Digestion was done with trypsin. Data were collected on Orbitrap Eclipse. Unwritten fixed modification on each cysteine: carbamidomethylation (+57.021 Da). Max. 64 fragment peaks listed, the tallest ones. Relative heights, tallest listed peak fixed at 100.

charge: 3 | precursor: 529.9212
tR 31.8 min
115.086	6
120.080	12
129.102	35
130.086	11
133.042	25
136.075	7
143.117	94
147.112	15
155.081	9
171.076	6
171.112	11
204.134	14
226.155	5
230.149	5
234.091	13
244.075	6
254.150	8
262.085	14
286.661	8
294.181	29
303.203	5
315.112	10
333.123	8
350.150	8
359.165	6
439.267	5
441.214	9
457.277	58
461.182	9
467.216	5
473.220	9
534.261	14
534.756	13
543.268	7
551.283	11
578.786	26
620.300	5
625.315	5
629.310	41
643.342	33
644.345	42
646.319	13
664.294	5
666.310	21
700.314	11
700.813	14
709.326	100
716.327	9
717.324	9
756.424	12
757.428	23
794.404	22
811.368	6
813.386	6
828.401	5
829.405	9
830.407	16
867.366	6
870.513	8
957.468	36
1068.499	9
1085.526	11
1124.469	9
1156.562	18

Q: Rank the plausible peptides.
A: GLCTAQYKDQEFK
Match probability: 99%
Close rivals: -

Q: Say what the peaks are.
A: 120.080 [imm. F], 129.102 [y1-H2O], 130.086 [y1-NH3], 133.042 [imm. C(cam)], 136.075 [imm. Y], 143.117 [a2], 147.112 [y1], 171.112 [b2], 234.091 [internal CT-CO], 244.075 [internal CT-H2O], 262.085 [internal CT], 294.181 [y2], 315.112 [internal CTA-H2O], 333.123 [internal CTA], 461.182 [internal CTAQ], 473.220 [y11+++], 534.261 [y4-NH3], 534.756 [y8-NH3++], 543.268 [y8++], 551.283 [y4], 578.786 [y9++], 620.300 [y10-H2O++], 629.310 [y10++], 666.310 [y5], 700.314 [y11-H2O++], 700.813 [y11-NH3++], 709.326 [y11++], 794.404 [y6], 957.468 [y7], 1068.499 [y8-NH3], 1085.526 [y8], 1156.562 [y9]